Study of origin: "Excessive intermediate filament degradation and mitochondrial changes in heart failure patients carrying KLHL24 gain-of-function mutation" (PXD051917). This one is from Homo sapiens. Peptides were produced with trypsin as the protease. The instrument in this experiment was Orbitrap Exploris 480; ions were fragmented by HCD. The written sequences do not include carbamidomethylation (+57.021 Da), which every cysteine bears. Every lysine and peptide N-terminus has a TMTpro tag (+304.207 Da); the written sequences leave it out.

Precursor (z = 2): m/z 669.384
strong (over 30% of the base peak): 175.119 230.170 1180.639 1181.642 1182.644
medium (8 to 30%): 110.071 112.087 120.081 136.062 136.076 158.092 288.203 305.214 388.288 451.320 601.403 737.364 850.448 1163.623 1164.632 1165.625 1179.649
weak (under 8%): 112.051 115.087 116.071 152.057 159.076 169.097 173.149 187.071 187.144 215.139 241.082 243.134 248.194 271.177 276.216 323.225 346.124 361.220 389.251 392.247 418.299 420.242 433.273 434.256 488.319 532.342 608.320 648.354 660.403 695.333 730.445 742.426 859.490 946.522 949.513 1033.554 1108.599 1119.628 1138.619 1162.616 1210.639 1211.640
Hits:
1. SSEELVTLR | 99%
PTMs: only the fixed ones
Formula: C51[13C]7H101N13[15N]2O20
Monoisotopic mass: 1336.7523 Da
Bond coverage: 8 of 8
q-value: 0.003
Protein match: Glutathione reductase, mitochondrial (GSR, P00390)
Residues: 514-522
Taxon: Homo sapiens
Order not shown by the fragments: none
Fragment annotation:
y1: 175.119
y2: 288.203
y3: 389.251
y4: 488.319
y5: 601.403
y6: 730.445
y7: 859.490
y8: 946.522
b1: 392.247
b3: 608.320
b4: 737.364
b5: 850.448
b6: 949.513
y1-NH3: 158.092
y2-NH3: 271.177
int. SEE: 346.124
imm(R-NH3): 112.087
intact tag: 305.214